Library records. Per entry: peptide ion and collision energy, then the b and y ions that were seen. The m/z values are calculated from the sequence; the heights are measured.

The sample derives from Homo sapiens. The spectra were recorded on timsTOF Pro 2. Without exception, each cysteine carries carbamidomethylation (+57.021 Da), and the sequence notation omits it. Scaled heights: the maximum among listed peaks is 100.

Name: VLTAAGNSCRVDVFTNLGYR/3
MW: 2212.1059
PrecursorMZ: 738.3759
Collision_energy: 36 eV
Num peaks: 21
314.207 14 b(3)
395.204 11 y(3)
435.727 13 y(7)²⁺
456.282 10 b(5)
508.288 12 y(4)
622.331 25 y(5)
622.806 11 b(12)²⁺
670.359 31 y(11)²⁺
714.378 5 b(8)
723.378 29 y(6)
750.375 23 y(12)²⁺
793.891 32 y(13)²⁺
870.447 26 y(7)
879.423 31 y(15)²⁺
914.942 37 y(16)²⁺
950.460 45 y(17)²⁺
969.515 21 y(8)
1000.984 100 y(18)²⁺
1057.526 13 y(19)²⁺
1129.578 15 b(11)
1244.605 25 b(12)

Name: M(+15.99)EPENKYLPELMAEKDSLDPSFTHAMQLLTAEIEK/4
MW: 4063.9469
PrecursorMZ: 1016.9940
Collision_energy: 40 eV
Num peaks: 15
389.239 24 y(3)
518.282 34 y(4)
589.319 36 y(5)
692.369 100 y(12)²⁺
746.347 22 b(12)²⁺
803.451 56 y(7)
908.469 39 y(16)²⁺
965.983 29 y(17)²⁺
1021.466 22 b(8)
1125.519 42 b(19)²⁺
1246.671 23 y(11)
1252.123 9 y(22)²⁺
1287.641 9 y(23)²⁺
1409.704 44 y(25)²⁺
1491.686 44 b(12)

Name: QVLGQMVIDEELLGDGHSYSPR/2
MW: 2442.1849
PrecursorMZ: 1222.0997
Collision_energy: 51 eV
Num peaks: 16
272.172 100 y(2)
359.204 25 y(3)
526.298 32 b(5)
609.299 58 y(5)
657.339 75 b(6)
746.358 88 y(6)
756.407 27 b(7)
803.379 58 y(7)
869.491 58 b(8)
975.428 30 y(9)
984.518 95 b(9)
1201.596 35 y(11)
1242.604 90 b(11)
1330.639 25 y(12)
1355.688 50 b(12)
1574.708 55 y(14)

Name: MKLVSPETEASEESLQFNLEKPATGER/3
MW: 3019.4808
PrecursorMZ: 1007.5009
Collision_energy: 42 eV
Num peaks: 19
373.227 34 b(3)
462.231 85 y(4)
472.295 100 b(4)
533.268 14 y(5)
559.327 68 b(5)
630.321 89 y(6)
631.330 14 y(11)²⁺
695.360 20 y(12)²⁺
758.416 49 y(7)
785.423 15 b(7)
816.395 15 b(15)²⁺
967.976 48 y(17)²⁺
1067.522 63 b(19)²⁺
1068.016 82 y(19)²⁺
1231.588 46 y(22)²⁺
1244.617 14 b(22)²⁺
1275.104 37 y(23)²⁺
1324.638 55 y(24)²⁺
1381.180 73 y(25)²⁺